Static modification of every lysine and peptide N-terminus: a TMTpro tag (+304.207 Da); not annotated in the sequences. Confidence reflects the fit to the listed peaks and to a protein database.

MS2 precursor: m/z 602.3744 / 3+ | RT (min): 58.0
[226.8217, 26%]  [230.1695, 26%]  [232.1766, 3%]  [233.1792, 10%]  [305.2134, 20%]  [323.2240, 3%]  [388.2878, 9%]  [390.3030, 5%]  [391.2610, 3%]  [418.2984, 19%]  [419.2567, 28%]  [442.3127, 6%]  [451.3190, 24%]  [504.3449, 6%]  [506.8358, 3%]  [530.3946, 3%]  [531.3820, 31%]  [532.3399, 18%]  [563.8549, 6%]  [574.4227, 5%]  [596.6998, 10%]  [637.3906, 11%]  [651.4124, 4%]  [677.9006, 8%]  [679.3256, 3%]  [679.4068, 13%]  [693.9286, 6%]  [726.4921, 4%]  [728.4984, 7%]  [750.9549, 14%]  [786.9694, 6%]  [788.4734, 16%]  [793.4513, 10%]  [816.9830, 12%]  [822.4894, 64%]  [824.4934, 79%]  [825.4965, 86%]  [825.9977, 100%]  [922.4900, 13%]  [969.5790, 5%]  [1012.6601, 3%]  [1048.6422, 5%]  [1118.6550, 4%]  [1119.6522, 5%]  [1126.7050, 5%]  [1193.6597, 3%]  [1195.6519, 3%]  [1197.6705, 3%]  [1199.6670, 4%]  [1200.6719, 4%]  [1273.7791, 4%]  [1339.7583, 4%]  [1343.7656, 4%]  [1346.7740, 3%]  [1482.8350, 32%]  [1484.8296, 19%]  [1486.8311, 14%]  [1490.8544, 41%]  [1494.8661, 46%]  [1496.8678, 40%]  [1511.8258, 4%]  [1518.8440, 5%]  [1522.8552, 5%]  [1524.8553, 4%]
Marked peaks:
- 451.3190: y1 +K
- 442.3127: y2++ +K
- 1012.6601: y3 +E
- 506.8358: y3++
- 1126.7050: y4 +N
- 563.8549: y4++
- 1273.7791: y5 +F
- 637.3906: y5++
- 693.9286: y6++ +L
- 419.2567: b1 +N
- 532.3399: b2 +L
- 679.4068: b3 +F
- 793.4513: b4 +N
- 922.4900: b5 +E
- 677.9006: b6++ +K
- 391.2610: a1
- 504.3449: a2
- 651.4124: a3
- 596.6998: p-NH3+++
- 305.2134: whole tag
Putative peptide: NLFNEKK
Assignment confidence: very high
Mods: only the fixed ones
Molecular formula: C64[13C]21H140N14[15N]6O21
Calculated mass: 1804.1029 Da
Error: -0.8 ppm
Explained intensity: 20%
Protein match: Molybdopterin oxidoreductase, iron-sulfur binding subunit (hmoA, Q6MML9)
Order taken from the database: none

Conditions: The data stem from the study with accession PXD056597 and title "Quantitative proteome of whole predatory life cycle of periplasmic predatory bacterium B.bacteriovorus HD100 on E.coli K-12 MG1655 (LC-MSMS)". Source organism: Bdellovibrio bacteriovorus HD100. The sample: strain: HD100 and K-12 MG1655; material: cell pellet; genotype: wild type; medium: Ca/HEPES buffer. Cleaved with trypsin. MS/MS acquired on Orbitrap Fusion Lumos.